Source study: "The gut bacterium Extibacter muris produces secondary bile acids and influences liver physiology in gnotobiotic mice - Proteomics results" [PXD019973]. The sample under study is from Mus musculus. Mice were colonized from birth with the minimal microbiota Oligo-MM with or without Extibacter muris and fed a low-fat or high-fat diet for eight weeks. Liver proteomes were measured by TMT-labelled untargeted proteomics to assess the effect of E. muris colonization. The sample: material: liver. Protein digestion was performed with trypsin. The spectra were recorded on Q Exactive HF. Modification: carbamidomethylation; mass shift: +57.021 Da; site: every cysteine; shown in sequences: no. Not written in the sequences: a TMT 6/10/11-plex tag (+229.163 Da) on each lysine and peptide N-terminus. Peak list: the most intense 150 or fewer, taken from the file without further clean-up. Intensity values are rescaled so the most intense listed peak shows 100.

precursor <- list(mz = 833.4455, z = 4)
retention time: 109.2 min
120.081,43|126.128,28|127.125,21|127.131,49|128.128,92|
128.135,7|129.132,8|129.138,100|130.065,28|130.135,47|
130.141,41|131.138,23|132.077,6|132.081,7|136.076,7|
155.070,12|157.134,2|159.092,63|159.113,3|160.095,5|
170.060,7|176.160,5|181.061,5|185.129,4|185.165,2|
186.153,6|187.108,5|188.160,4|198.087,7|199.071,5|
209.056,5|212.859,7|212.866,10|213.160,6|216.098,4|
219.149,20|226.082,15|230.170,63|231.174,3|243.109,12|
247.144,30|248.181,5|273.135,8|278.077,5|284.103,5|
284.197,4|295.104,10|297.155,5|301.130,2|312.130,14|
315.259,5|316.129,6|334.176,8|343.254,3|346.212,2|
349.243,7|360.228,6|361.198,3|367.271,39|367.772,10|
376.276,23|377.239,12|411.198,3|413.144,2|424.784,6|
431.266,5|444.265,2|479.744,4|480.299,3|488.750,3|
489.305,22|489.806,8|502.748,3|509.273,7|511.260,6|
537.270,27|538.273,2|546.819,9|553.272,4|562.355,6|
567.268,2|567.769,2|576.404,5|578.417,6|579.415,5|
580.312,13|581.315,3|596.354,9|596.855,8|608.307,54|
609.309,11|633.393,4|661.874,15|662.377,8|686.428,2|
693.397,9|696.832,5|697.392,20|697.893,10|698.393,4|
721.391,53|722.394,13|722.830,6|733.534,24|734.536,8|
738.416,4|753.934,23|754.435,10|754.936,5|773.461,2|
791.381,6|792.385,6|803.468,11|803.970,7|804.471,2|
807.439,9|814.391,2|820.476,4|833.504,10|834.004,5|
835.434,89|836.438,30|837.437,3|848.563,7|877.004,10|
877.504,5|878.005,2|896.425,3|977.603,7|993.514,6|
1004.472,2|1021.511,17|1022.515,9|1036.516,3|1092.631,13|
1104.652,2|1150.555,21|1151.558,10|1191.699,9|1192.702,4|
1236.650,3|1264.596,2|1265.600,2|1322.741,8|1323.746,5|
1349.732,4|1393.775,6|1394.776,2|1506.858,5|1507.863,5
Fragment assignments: 376.276 y1, 733.534 y2, 367.271 y2^2+, 848.563 y3, 424.784 y3^2+, 977.603 y4, 489.305 y4^2+, 1092.631 y5, 546.819 y5^2+, 1191.699 y6, 596.354 y6^2+, 1322.741 y7, 661.874 y7^2+, 1393.775 y8, 697.392 y8^2+, 1506.858 y9, 753.934 y9^2+, 803.468 y10^2+, 877.004 y11^2+, 377.239 b1, 537.270 b2, 608.307 b3, 721.391 b4, 835.434 b5, 1021.511 b6, 1150.555 b7, 1264.596 b8, 480.299 y4-H2O^2+, 349.243 a1, 509.273 a2, 580.312 a3, 693.397 a4, 807.439 a5, 993.514 a6, 157.134 internal-AL-CO, 159.113 internal-SV-CO, 185.129 internal-AL, 185.165 internal-VL-CO, 187.108 internal-SV, 198.087 internal-QS-H2O, 213.160 internal-VL, 216.098 internal-QS, 219.149 internal-VF-CO, 243.109 internal-NQ, 247.144 internal-VF, 273.135 internal-NW-CO, 284.197 internal-VLA, 301.130 internal-NW, 316.129 internal-WE, 334.176 internal-SVF, 346.212 internal-VFV, 360.228 internal-FVL, 431.266 internal-FVLA, 120.081 imm. F, 159.092 imm. W, 230.170 intact tag, 126.128 reporter, 127.125 reporter, 127.131 reporter, 128.128 reporter, 128.135 reporter, 129.132 reporter, 129.138 reporter, 130.135 reporter, 130.141 reporter, 131.138 reporter, 160.095 imm. W 13C, 231.174 intact tag 13C, 367.772 y2^2+ 13C, 489.806 y4^2+ 13C, 538.273 b2 13C, 581.315 a3 13C, 596.855 y6^2+ 13C, 609.309 b3 13C, 662.377 y7^2+ 13C, 697.893 y8^2+ 13C, 698.393 y8^2+ 13C2, 722.394 b4 13C, 734.536 y2 13C, 754.435 y9^2+ 13C, 754.936 y9^2+ 13C2, 803.970 y10^2+ 13C, 804.471 y10^2+ 13C2, 836.438 b5 13C, 837.437 b5 13C2, 877.504 y11^2+ 13C, 878.005 y11^2+ 13C2, 1022.515 b6 13C, 1151.558 b7 13C, 1192.702 y6 13C, 1265.600 b8 13C, 1323.746 y7 13C, 1394.776 y8 13C, 1507.863 y9 13C
First choice: FCALNWENQSVFVLAMVDEDKK [near certain]
Mods: only the fixed ones
Chemical formula: C142[13C]12H239N32[15N]3O42S2
Calculated monoisotopic mass: 3329.7397 Da
Error: +4.0 ppm
Cleavages seen: 19 of 21
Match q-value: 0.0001
Source protein: Regucalcin (Rgn, Q64374)
Taxon: Mus musculus
Stretches of unproven order: Q9-V11